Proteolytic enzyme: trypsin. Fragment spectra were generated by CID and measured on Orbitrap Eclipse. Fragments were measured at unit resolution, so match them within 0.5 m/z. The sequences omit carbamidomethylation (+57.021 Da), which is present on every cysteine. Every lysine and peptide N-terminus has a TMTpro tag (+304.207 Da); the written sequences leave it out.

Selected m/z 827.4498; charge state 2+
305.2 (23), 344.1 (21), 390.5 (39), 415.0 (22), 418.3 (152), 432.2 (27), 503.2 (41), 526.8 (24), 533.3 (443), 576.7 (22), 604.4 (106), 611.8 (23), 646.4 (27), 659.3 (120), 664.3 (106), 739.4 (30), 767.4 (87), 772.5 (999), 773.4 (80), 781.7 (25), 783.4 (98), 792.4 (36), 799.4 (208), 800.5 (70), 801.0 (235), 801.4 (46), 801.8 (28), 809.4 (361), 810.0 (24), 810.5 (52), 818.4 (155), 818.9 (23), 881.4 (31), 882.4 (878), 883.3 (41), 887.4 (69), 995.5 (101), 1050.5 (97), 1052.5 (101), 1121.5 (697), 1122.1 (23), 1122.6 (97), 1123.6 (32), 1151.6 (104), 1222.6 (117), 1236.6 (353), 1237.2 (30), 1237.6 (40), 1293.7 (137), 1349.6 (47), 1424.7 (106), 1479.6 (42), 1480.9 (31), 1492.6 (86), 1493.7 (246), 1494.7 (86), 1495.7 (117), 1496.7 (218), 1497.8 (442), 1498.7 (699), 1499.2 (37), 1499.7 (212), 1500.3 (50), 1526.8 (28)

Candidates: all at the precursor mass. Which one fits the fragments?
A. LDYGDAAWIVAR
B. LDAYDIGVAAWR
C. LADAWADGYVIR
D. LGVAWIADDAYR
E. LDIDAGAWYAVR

Best fit: B
The number of matched b and y ions is 5 for A, 19 for B, 5 for C, 3 for D and 6 for E.

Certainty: 0.99
What each peak is:
ion	m/z
y3	432.2
y4	503.2
y6	659.3
y7	772.5
y8	887.4
y9	1050.5
y10	1121.5
y11	1236.6
b1	418.3
b2	533.3
b3	604.4
b4	767.4
b5	882.4
b6	995.5
b7	1052.5
b8	1151.6
b9	1222.6
b10	1293.7
b11	1479.6
y2-NH3	344.1
a4	739.4
p-H2O^2	818.4
y7 13C	773.4
b5 13C	883.3